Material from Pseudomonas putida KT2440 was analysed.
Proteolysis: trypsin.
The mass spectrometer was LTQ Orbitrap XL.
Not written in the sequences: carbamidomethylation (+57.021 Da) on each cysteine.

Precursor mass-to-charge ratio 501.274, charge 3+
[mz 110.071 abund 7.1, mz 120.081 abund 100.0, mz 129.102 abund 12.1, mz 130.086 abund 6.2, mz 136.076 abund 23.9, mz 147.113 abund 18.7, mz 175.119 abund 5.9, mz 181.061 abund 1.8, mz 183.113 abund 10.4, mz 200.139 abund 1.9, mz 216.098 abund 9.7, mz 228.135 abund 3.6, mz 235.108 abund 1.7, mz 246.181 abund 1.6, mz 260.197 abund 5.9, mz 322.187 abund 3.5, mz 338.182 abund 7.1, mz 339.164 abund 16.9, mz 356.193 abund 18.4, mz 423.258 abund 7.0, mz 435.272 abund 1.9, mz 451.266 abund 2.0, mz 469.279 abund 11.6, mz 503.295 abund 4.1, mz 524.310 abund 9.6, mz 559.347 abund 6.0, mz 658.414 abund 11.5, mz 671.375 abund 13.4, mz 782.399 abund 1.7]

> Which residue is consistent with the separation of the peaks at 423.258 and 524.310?
The separation is 101.052, consistent with threonine (T) at residue mass 101.048.

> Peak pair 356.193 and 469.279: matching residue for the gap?
Between the peaks lies a gap of 113.086, matching leucine or isoleucine (L/I), for which the residue mass is 113.084.

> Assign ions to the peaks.
y1 +K (147.113); y2 +I (260.197); y3 +Y (423.258); y4 +T (524.310); y5 +F (671.375); b2 +QV (228.135); b3 +Q (356.193); b4 +L (469.279); y1-H2O (129.102); y1-NH3 (130.086); y6-NH3 (782.399); b3-H2O (338.182); b3-NH3 (339.164); b4-H2O (451.266); a2 (200.139); SQ internal (216.098); FS internal (235.108); F immonium (120.081); Y immonium (136.076)

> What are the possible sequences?
QVQLFSQFTYIK
Estimated confidence: 99%

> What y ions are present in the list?
y1, y2, y3, y4 and y5.